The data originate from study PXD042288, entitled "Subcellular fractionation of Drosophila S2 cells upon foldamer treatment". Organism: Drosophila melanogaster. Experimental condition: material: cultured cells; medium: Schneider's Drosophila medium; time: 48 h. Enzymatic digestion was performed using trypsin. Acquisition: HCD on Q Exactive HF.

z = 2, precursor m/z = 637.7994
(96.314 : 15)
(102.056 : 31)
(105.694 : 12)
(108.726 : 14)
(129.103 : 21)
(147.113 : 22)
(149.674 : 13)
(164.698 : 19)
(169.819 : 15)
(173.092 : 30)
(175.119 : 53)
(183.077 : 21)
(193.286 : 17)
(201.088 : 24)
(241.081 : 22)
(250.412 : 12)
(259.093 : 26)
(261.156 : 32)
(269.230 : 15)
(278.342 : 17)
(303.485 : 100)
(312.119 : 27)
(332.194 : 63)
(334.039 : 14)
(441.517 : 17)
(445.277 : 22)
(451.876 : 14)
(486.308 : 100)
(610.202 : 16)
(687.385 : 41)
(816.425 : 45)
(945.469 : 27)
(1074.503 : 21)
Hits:
* EAEEENQIANK, probability 0.99
Modifications: none
Elemental formula: C51H83N15O23
Precursor mass error: +4.4 ppm
Explained intensity: 51%
Backbone bonds with an ion: 8 of 10
From protein: Protein-lysine N-methyltransferase CG9154 (CG9154, Q9VMH7)
Species: Drosophila melanogaster
Residues whose order the peaks leave open: E1-A2, N6-Q7
Interpreted peaks:
mz,ion
102.06,a1
129.10,y1-18
147.11,y1
173.09,a2
183.08,b2-18
201.09,b2
241.08,int EE-18
259.09,int EE
261.16,y2
312.12,b3-18
332.19,y3
445.28,y4
687.39,y6
816.43,y7
945.47,y8
1074.50,y9